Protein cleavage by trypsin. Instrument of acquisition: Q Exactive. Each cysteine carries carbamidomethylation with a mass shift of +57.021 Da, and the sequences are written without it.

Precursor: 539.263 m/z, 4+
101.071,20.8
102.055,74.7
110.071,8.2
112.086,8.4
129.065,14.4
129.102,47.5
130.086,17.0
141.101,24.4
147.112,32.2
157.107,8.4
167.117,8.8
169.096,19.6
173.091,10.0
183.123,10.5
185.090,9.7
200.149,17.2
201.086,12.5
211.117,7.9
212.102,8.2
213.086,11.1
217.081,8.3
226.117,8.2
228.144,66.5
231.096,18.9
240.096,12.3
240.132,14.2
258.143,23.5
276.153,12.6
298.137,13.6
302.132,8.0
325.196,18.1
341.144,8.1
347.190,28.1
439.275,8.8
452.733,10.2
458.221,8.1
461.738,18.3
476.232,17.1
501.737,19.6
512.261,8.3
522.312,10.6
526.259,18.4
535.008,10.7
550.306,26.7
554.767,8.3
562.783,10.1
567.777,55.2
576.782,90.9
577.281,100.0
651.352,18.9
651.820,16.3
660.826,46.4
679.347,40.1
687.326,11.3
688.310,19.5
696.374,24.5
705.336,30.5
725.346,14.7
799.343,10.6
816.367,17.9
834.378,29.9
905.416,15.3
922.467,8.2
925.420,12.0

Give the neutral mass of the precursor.
2153.023 Da. Working: subtract the proton mass 1.00728 from the m/z, then multiply by 4.

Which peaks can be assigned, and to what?
147.11	y1 +K
276.15	y2 +E
347.19	y3 +A
476.23	y4 +E
577.28	y5 +T
705.34	y6 +Q
834.38	y7 +E
905.42	y8 +A
501.74	y9^2 +P
228.14	b2 +RA
325.20	b3 +P
550.31	b5 +PQ
679.35	b6 +E
922.47	b8 +KD
461.74	b8^2
526.26	b9^2 +E
576.78	b10^2 +T
660.83	b12^2 +PA
725.35	b13^2 +E
129.10	y1-H2O
130.09	y1-NH3
258.14	y2-H2O
458.22	y4-H2O
687.33	y6-H2O
688.31	y6-NH3
816.37	y7-H2O
211.12	b2-NH3
452.73	b8-H2O^2
567.78	b10-H2O^2
651.82	b12-H2O^2
200.15	a2
522.31	a5
651.35	a6
535.01	p-NH3^4
141.10	AP-CO internal
169.10	AP internal
173.09	AE-CO internal
201.09	AE internal
213.09	ET-H2O internal
226.12	PQ internal
231.10	ET internal
298.14	PAE internal
302.13	TEA internal
101.07	imm Q
102.06	imm E
112.09	imm R-NH3

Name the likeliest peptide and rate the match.
RAPPQEKDETPAEQTEAEK, probability 0.99

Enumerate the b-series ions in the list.
b2, b3, b5, b6, b8, b9, b10, b12 and b13.